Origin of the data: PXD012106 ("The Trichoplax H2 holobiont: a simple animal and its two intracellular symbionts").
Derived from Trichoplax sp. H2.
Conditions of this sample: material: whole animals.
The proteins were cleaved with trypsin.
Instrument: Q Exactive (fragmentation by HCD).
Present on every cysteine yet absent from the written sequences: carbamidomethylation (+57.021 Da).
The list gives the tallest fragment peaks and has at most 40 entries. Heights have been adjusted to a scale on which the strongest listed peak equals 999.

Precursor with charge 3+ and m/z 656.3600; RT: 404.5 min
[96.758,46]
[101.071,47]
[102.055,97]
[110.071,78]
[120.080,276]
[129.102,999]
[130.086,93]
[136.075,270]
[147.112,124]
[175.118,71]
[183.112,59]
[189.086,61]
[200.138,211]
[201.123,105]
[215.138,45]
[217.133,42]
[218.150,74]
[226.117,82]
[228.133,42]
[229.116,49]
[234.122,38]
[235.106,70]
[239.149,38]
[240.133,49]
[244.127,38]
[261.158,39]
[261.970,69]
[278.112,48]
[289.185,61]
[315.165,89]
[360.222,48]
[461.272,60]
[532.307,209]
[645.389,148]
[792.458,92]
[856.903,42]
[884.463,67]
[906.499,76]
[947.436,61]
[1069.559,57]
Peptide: AKDINKEVYNFLATAAAK
How sure: 99%
Precursor error: +2.9 ppm; Bond coverage: 12 of 17; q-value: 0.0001
Fragment assignments: [(129.10, "y1-H2O"), (120.08, "F immonium"), (136.08, "Y immonium"), (200.14, "b2"), (532.31, "y6"), (645.39, "y7"), (147.11, "y1"), (201.12, "y2-NH3"), (102.06, "E immonium"), (130.09, "y1-NH3"), (792.46, "y8"), (315.17, "b3"), (906.50, "y9"), (218.15, "y2"), (884.46, "y16^2+"), (289.19, "y3"), (461.27, "y5"), (183.11, "b2-NH3"), (1069.56, "y10"), (229.12, "internal DI"), (278.11, "internal YN"), (360.22, "y4"), (228.13, "internal IN"), (261.16, "internal FL"), (244.13, "internal KD")]